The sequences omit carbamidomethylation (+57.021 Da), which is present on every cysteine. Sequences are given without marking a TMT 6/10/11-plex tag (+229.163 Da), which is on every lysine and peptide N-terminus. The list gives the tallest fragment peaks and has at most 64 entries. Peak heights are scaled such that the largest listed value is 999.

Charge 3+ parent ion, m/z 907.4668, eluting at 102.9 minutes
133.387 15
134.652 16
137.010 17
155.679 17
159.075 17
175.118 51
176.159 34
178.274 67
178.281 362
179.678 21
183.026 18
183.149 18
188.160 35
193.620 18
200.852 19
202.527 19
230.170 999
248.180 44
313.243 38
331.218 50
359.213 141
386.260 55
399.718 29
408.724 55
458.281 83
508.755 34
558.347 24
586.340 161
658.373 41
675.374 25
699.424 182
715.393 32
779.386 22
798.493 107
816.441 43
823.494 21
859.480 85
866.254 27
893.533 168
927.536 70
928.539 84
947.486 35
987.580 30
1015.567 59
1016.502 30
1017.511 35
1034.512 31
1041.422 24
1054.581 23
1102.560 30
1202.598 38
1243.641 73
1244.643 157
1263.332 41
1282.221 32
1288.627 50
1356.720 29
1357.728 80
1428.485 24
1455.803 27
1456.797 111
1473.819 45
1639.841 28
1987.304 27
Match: VSNGAGTMSVSLVADENPFAQGALR - fairly confident
Theoretical neutral mass: 2719.3802 Da
Error: -0.6 ppm
Backbone bonds with an ion: 9 of 24
Neutral mass: 2719.379 Da
Order taken from the database: V1-A5, V10-V13, A14-D15, E16-N17, P18-L24
Peak identities: cleaved tag 230.170, y8 859.480, y1 175.118, y12 1288.627, b7 816.441, b5 658.373, b11-H2O 1202.598, b9-H2O M+1 1017.511, b8 947.486, b6 715.393, b9 1034.512, y10 1102.560, b9-H2O 1016.502

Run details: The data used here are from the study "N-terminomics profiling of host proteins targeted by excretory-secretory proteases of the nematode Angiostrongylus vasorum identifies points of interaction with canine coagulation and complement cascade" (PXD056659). Organisms in this study: Canis lupus familiaris and Angiostrongylus vasorum. The study asks which canine blood proteins are cleaved by excretory/secretory proteins (ESP, containing proteases) of the nematode Angiostrongylus vasorum. Plasma and serum from 5 healthy dogs were incubated with ESP or PBS. N-terminal peptides were enriched by TAILS with TMT10plex labelling, so each run holds all 10 samples of one material, injected in technical triplicate. The protein sample was treated with trypsin for digestion. Spectra were acquired by HCD fragmentation; the instrument was Orbitrap Fusion Lumos.